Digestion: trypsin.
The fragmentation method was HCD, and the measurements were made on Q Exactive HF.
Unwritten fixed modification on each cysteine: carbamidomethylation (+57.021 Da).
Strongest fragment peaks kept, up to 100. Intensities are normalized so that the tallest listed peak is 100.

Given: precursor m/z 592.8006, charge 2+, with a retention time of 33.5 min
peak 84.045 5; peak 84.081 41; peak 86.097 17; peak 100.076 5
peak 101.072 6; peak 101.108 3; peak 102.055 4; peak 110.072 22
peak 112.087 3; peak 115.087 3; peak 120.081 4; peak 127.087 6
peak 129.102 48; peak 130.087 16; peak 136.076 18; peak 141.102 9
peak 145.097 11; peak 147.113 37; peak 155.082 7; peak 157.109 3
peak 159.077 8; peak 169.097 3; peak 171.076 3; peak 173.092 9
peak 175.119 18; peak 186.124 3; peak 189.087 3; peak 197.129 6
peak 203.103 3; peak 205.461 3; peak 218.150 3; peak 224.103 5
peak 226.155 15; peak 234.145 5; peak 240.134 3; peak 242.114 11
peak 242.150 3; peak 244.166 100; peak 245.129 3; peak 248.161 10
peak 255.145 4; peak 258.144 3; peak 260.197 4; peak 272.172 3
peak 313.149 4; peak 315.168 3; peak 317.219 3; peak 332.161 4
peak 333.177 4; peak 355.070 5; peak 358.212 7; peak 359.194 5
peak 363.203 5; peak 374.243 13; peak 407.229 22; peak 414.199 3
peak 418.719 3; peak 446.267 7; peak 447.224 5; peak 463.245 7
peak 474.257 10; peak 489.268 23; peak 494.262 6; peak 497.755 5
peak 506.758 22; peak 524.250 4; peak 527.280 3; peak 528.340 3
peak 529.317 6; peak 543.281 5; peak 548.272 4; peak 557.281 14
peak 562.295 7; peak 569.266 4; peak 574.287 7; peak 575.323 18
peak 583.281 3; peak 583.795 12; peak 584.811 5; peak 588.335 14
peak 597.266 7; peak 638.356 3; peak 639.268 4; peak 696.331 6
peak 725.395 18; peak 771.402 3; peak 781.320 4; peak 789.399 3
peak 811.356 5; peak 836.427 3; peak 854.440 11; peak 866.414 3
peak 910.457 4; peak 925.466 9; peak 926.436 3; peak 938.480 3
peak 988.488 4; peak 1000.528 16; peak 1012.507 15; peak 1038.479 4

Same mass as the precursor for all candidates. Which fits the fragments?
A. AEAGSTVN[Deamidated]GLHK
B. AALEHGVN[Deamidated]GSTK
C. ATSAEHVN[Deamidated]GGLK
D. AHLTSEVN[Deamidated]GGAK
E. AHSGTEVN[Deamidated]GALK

C - ATSAEHVN[Deamidated]GGLK. Tally of matched b and y ions: 3 for A, 4 for B, 19 for C, 5 for D and 4 for E.

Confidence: 0.99
Fragment ions:
- y1 +K, 147.113
- y2 +L, 260.197
- y3 +G, 317.219
- y4 +G, 374.243
- y5 +N[Deamidated], 489.268
- y6 +V, 588.335
- y7 +H, 725.395
- y7(2+), 363.203
- y8 +E, 854.440
- y9 +A, 925.466
- y9(2+), 463.245
- y10 +S, 1012.507
- y10(2+), 506.758
- y11(2+) +T, 557.281
- b2 +AT, 173.092
- b6, 597.266
- b7 +V, 696.331
- b8 +N[Deamidated], 811.356
- b11 +GGL, 1038.479
- y1-H2O, 129.102
- y1-NH3, 130.087
- y8-H2O, 836.427
- y8-H2O(2+), 418.719
- y10-H2O(2+), 497.755
- y11-H2O(2+), 548.272
- b2-H2O, 155.082
- b3-H2O, 242.114
- b4-H2O, 313.149
- a2, 145.097
- a6, 569.266
- parent-H2O(2+), 583.795
- immonium E-H2O, 84.045
- immonium K-NH3, 84.081
- immonium L/I, 86.097
- immonium K, 101.108
- immonium E, 102.055
- immonium H, 110.072